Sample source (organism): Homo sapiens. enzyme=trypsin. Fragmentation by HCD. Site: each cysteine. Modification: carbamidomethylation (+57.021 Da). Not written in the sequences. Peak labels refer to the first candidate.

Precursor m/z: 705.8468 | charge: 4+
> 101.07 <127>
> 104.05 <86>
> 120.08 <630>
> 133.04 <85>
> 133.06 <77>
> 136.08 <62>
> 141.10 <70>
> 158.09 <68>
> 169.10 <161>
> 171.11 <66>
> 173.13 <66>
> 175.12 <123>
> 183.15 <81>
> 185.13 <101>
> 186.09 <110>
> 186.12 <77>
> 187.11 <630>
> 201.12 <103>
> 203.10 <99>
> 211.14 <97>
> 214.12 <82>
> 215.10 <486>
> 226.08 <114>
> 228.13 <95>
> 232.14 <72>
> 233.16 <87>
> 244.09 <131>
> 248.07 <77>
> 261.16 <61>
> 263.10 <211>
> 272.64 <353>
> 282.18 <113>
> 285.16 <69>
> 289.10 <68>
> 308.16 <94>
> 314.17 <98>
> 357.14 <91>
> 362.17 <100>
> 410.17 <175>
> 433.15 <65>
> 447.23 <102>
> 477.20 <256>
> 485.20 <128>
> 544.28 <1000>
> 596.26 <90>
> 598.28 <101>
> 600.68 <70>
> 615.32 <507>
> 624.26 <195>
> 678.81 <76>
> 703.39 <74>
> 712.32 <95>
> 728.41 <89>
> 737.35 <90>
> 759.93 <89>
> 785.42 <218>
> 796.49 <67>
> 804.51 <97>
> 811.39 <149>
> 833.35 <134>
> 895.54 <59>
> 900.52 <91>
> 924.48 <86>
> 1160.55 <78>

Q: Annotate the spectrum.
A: 101.07: imm Q, 120.08: imm F, 133.04: imm C(cam), 141.10: AP-CO internal, 158.09: y1-NH3, 169.10: AP internal, 171.11: GL internal, 173.13: IS-CO internal, 175.12: y1, 183.15: IP-CO internal, 185.13: LA internal, 186.09: QG internal, 186.12: NV-CO internal, 187.11: a2, 201.12: IS internal, 211.14: IP internal, 214.12: NV internal, 215.10: b2, 228.13: LN internal, 232.14: y2, 233.16: FI-CO internal, 244.09: DQ internal, 248.07: SC internal, 261.16: FI internal, 263.10: FD internal, 272.64: y5^2, 282.18: LAP internal, 289.10: CQ internal, 308.16: y6^2, 357.14: PGSD internal, 362.17: b3, 410.17: FDF internal, 433.15: SCQG internal, 447.23: y4, 477.20: b4, 485.20: PGSDQ internal, 544.28: y5, 598.28: PGSDQL internal, 615.32: y6, 624.26: b5, 728.41: y7, 737.35: b6, 785.42: y8, 1160.55: y11

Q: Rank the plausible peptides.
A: DVFDFIPGSDQLNVISCQGLAPSQGR (prob. 99%)

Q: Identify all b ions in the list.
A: b2, b3, b4, b5 and b6.

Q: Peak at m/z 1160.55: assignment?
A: The ion y11 accounts for m/z 1160.55: the last 11 residues (SCQGLAPSQGR), charge 1+.

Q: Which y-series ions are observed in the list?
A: y1, y2, y4, y5, y6, y7, y8 and y11.